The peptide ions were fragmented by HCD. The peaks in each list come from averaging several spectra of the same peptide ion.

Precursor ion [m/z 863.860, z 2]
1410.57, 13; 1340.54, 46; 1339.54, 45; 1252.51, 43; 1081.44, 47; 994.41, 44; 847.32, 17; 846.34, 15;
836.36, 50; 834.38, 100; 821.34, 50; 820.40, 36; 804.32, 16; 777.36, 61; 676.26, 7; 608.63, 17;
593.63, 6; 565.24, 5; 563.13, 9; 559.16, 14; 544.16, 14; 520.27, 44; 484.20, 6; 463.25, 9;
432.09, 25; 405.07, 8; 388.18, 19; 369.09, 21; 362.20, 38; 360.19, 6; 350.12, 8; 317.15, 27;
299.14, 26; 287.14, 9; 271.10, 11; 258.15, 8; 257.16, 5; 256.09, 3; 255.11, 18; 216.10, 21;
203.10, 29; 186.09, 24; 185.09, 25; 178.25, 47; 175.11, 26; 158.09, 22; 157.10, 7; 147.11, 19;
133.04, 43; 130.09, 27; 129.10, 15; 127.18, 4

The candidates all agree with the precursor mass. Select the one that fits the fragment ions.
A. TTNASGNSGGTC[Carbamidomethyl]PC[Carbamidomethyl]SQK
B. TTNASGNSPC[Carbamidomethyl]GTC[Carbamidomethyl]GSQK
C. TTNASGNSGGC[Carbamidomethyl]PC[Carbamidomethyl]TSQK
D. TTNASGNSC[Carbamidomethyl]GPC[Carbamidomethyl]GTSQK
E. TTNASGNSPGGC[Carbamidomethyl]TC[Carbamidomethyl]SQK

Selected: D, TTNASGNSC[Carbamidomethyl]GPC[Carbamidomethyl]GTSQK. Counting the matched b and y ions gives 11 for A, 10 for B, 12 for C, 14 for D and 10 for E.

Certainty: very high
Matched peaks: 129.10 y1-H2O+ | 130.09 y1-NH3+ | 133.04 immonium C(cam) | 147.11 y1+ | 158.09 NA-CO internal | 175.11 a2+ | 185.09 b2-H2O+ | 186.09 NA internal | 203.10 b2+ | 216.10 TN internal | 257.16 y2-H2O+ | 258.15 y2-NH3+ | 287.14 TNA internal | 299.14 b3-H2O+ | 317.15 b3+ | 360.19 a4+ | 362.20 y3+ | 388.18 b4+ | 463.25 y4+ | 520.27 y5+ | 777.36 y7+ | 834.38 y8+ | 994.41 y9+ | 1081.44 y10+ | 1252.51 y12+ | 1339.54 y13+ | 1340.54 y13+ M+1 | 1410.57 y14+